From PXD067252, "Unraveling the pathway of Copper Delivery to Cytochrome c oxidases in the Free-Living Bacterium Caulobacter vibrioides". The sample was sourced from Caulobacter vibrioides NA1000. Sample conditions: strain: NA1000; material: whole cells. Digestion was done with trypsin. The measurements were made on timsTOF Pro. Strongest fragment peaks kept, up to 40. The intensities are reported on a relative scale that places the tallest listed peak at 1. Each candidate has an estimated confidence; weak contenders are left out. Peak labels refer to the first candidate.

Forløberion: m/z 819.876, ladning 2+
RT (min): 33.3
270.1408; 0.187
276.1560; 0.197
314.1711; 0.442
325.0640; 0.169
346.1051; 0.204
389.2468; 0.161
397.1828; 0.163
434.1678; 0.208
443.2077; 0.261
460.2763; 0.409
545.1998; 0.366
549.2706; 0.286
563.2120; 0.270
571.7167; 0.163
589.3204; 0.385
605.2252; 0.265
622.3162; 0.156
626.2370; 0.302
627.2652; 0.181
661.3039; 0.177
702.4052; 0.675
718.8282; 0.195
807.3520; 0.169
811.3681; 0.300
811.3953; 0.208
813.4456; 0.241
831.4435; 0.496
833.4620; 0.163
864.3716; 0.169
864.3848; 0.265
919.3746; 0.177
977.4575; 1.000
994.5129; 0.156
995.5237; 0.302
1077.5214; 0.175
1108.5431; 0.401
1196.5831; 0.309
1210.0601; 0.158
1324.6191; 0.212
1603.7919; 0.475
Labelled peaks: {"y2": 276.1560, "b3-H2O": 346.1051, "y3": 389.2468, "internal M(ox)SAQ": 434.1678, "b5-H2O": 545.1998, "b5": 563.2120, "precursor-NH3++": 811.3681, "y7": 864.3716, "y8": 977.4575}
Leading candidate: EM(ox)SAQVLDNMDIEK
Reliability: good
Modified residues: oxidation on M2
Matched intensity: 26%
Protein match: Elongation factor 4 (lepA, B8H2Z7)
Residues: 40-53
Taxon: Caulobacter vibrioides
Measured neutral mass: 1637.737 Da